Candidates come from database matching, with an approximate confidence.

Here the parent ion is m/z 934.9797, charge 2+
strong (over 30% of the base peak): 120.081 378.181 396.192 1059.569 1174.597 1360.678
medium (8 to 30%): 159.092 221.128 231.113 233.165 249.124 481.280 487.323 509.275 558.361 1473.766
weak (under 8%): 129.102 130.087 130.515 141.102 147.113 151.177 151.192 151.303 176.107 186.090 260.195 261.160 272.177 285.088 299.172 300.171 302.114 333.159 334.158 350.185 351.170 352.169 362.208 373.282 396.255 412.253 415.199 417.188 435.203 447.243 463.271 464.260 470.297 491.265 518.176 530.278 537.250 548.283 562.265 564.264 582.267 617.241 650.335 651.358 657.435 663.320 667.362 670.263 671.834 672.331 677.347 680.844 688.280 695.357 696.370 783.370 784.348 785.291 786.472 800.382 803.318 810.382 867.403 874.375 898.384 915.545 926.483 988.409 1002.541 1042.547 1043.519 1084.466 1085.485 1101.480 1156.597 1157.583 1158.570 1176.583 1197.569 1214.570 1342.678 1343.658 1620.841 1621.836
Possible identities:
1) FTFIWDGSEEVANLLK - high, 99%
Mods: none; Chemical formula: C88H129N19O26; Theoretical neutral mass: 1867.9356 Da; Precursor error: +4.9 ppm; Matched intensity: 85%; Cleavages seen: 13 of 15; Neutral mass: 1867.945 Da
Peak assignments:
Imm-F	120.081
y1-H2O	129.102
y1-NH3	130.087
y1	147.113
Imm-W	159.092
a2	221.128
b2-H2O	231.113
internal FI-CO	233.165
b2	249.124
y2	260.195
internal FI	261.160
internal IW-CO	272.177
internal ANL	299.172
internal IW	300.171
internal WD	302.114
internal TFI	362.208
y3	373.282
b3-H2O	378.181
b3	396.192
internal ANLL	412.253
internal IWD	415.199
internal FIW	447.243
y4-NH3	470.297
a4	481.280
y4	487.323
b4-H2O	491.265
b4	509.275
y5	558.361
internal FIWD	562.265
y6	657.435
a5	667.362
y12-H2O++	671.834
y12-NH3++	672.331
b5-H2O	677.347
y12++	680.844
b5	695.357
y7	786.472
b6	810.382
b7	867.403
y9	1002.541
y10-NH3	1042.547
y10	1059.569
y11-H2O	1156.597
y11-NH3	1157.583
y11	1174.597
y12-H2O	1342.678
y12-NH3	1343.658
y12	1360.678
y13	1473.766
y14	1620.841
y14 M+1	1621.836

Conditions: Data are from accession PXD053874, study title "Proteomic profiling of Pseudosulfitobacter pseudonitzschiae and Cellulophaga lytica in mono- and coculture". The study covers Cellulophaga lytica and Pseudosulfitobacter pseudonitzschiae. Conditions of this sample: material: cells from agar colonies; medium: RMAR agar (1.2% agar). Enzyme: trypsin. The measurements used Orbitrap Exploris 480 as the mass spectrometer and HCD for fragmentation.